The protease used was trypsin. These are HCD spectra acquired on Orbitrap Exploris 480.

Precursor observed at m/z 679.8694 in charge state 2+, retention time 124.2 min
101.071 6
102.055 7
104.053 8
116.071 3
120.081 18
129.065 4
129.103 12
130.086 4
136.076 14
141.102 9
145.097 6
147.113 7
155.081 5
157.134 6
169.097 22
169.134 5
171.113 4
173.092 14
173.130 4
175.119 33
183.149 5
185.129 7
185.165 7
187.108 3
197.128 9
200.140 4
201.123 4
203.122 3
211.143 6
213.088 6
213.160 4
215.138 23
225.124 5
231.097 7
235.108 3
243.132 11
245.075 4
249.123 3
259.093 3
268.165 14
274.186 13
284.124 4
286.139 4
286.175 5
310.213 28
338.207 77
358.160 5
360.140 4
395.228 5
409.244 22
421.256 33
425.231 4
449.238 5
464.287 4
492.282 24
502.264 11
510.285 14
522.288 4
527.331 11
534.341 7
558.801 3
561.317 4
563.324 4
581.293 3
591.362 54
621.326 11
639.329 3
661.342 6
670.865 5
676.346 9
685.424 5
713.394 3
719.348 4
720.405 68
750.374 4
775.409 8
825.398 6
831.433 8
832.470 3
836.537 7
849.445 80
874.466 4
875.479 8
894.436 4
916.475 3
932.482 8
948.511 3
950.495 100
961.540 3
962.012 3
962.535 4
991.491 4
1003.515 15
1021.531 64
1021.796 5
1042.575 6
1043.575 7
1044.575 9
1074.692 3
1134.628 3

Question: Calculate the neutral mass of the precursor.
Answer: 1357.724 Da, obtained as 2 × (m/z − 1.00728).

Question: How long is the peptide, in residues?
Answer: 12 residues.

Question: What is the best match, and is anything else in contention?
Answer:
- [Gln->pyro-Glu]-QLIATEEGLFVR (confidence 0.99)

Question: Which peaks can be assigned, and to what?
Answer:
* 101.071 = immonium Q
* 102.055 = immonium E
* 120.081 = immonium F
* 145.097 = int(AT-CO)
* 155.081 = int(AT-H2O)
* 157.134 = int(IA-CO)
* 171.113 = int(GL)
* 173.092 = int(AT)
* 175.119 = y1+
* 185.129 = int(IA)
* 197.128 = a2+
* 213.088 = int(TE-H2O)
* 225.124 = b2+
* 231.097 = int(TE)
* 259.093 = int(EE)
* 268.165 = int(IAT-H2O)
* 274.186 = y2+
* 286.175 = int(IAT)
* 310.213 = a3+
* 338.207 = b3+
* 360.140 = int(TEE)
* 409.244 = b4+
* 421.256 = y3+
* 425.231 = y7++
* 492.282 = b5-H2O+
* 502.264 = y9-H2O++
* 534.341 = y4+
* 558.801 = y10-H2O++
* 591.362 = y5+
* 621.326 = b6-H2O+
* 639.329 = b6+
* 670.865 = prec-H2O++
* 720.405 = y6+
* 750.374 = b7-H2O+
* 825.398 = b8+
* 831.433 = y7-H2O+
* 849.445 = y7+
* 932.482 = y8-H2O+
* 950.495 = y8+
* 1003.515 = y9-H2O+
* 1021.531 = y9+
Further peaks fit a co-eluting peptide: VLMQDFTGVPAVVDLAAMR/3 at m/z 678.36, with b2+ 213.160, y5+ 561.317, y6+ 676.346, y7+ 775.409, b9+ 991.491, y10+ 1042.575